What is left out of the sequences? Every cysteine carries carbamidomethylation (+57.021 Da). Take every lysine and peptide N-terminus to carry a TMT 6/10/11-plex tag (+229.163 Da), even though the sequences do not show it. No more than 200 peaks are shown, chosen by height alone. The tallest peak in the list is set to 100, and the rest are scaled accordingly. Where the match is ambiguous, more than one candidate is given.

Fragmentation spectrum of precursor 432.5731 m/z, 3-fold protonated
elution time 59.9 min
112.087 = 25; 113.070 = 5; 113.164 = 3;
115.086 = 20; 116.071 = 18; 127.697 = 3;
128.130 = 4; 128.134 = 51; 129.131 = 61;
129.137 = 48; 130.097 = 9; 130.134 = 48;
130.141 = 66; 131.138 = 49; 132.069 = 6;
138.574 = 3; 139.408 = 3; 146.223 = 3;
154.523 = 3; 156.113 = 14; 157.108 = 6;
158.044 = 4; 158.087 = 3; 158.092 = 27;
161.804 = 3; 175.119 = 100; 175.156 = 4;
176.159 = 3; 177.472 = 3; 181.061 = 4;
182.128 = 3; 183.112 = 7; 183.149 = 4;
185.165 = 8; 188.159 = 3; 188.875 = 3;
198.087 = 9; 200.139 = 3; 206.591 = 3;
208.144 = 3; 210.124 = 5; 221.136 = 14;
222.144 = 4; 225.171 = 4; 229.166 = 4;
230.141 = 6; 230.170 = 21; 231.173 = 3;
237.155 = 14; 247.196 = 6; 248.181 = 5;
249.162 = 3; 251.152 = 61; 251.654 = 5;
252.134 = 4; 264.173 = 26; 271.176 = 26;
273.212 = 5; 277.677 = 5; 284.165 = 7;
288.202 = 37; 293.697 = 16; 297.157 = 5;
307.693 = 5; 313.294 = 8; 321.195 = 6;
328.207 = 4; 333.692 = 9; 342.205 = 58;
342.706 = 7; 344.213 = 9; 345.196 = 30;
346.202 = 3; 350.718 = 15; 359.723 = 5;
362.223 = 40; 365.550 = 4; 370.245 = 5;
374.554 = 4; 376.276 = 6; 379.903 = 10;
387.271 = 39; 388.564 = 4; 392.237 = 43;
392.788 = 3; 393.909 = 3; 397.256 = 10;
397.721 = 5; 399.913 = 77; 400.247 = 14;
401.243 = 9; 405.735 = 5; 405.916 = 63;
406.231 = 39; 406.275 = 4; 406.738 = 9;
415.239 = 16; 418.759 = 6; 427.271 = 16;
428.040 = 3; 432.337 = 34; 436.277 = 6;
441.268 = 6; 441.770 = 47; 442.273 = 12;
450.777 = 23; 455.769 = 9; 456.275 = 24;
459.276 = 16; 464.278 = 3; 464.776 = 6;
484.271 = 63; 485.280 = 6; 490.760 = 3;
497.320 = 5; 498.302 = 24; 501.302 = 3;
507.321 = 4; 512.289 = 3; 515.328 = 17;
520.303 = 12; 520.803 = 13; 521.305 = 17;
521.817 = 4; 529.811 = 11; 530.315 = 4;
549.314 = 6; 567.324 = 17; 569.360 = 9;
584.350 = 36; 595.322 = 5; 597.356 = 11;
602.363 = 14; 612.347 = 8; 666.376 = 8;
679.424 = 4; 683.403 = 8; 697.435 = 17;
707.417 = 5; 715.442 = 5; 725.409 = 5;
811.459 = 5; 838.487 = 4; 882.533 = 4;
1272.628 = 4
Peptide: DRLS[+79.9663]QVLR (confidence 0.99)
Calculated monoisotopic mass: 1294.6961 Da; Matched intensity: 54%; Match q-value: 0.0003; Taxon: Homo sapiens; Precursor neutral mass: 1294.697 Da; Residues whose order the peaks leave open: none
Explained peaks: imm. R-NH3 112.09 | reporter ion 128.13 | reporter ion 128.13 | reporter ion 129.13 | reporter ion 129.14 | reporter ion 130.13 | reporter ion 130.14 | reporter ion 131.14 | y1-H2O+ 157.11 | y1-NH3+ 158.09 | y1+ 175.12 | tag ion 230.17 | tag ion iso1 231.17 | b2++ 251.15 | b2++ iso1 251.65 | y2-NH3+ 271.18 | y2+ 288.20 | b3++ 307.69 | b4-H3PO4++ 342.21 | b4-H3PO4++ iso1 342.71 | b1+ 345.20 | b1+ iso1 346.20 | y3-NH3+ 370.25 | y3+ 387.27 | p-H3PO4+++ 399.91 | p-H3PO4+++ iso1 400.25 | b5-H3PO4++ 406.23 | y7-H3PO4++ 427.27 | b6-H3PO4++ 455.77 | b2-NH3+ 484.27 | y4-H2O+ 497.32 | y4-NH3+ 498.30 | b2+ 501.30 | y4+ 515.33 | y5-H3PO4+ 584.35 | b3-NH3+ 597.36 | b4-H3PO4+ 683.40 | y6-H3PO4+ 697.44 | b5-H3PO4+ 811.46

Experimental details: Sample organism: Homo sapiens. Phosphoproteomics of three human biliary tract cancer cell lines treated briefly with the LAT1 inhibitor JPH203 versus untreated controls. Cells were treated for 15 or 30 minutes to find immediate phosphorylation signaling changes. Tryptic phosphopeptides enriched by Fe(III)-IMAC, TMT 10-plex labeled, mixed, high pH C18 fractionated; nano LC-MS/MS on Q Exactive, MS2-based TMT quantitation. Sample details: material: biliary tract cancer cells; strain: KKU-100; time: 30 min; extract: Fe(III)-IMAC phosphopeptide enrichment. Enzyme used for proteolysis: trypsin. Mass spectrometer: Q Exactive.